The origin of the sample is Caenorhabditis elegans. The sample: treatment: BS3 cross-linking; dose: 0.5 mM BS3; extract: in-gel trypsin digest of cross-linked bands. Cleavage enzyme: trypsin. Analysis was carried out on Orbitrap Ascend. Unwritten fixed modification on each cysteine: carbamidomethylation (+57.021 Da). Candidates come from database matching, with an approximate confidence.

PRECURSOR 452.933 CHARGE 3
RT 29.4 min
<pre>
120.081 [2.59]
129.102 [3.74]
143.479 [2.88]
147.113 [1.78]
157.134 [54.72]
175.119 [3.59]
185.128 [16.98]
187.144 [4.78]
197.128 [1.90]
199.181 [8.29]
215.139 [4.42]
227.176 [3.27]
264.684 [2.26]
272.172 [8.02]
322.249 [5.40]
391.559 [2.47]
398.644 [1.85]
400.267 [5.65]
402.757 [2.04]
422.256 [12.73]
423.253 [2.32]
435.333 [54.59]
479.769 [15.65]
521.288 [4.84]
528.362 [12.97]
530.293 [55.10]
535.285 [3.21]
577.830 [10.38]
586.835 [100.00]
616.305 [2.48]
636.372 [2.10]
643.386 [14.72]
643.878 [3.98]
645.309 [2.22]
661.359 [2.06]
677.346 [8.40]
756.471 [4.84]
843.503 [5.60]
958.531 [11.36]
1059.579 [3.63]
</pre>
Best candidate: ALLTN[Deamidated]SLDKKPR
Confidence in the match: confident, 99%
Mods: deamidation on N5
Formula: C59H105N17O19
Matched intensity: 78%
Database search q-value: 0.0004
Neutral mass: 1355.777 Da
Ions assigned:
| m/z | ion |
|---|---|
| 175.12 | y1 +R |
| 272.17 | y2 +P |
| 400.27 | y3 +K |
| 528.36 | y4 +K |
| 264.68 | y4++ |
| 643.39 | y5 +D |
| 756.47 | y6 +L |
| 843.50 | y7 +S |
| 422.26 | y7++ |
| 958.53 | y8 +N[Deamidated] |
| 479.77 | y8++ |
| 1059.58 | y9 +T |
| 530.29 | y9++ |
| 586.84 | y10++ +L |
| 391.56 | y10+++ |
| 185.13 | b2 +AL |
| 521.29 | y9-H2O++ |
| 577.83 | y10-H2O++ |
| 157.13 | a2 |
| 187.14 | int. LT-CO |
| 197.13 | int. LT-H2O |
| 199.18 | int. LL-CO |
| 215.14 | int. LT |
| 227.18 | int. LL |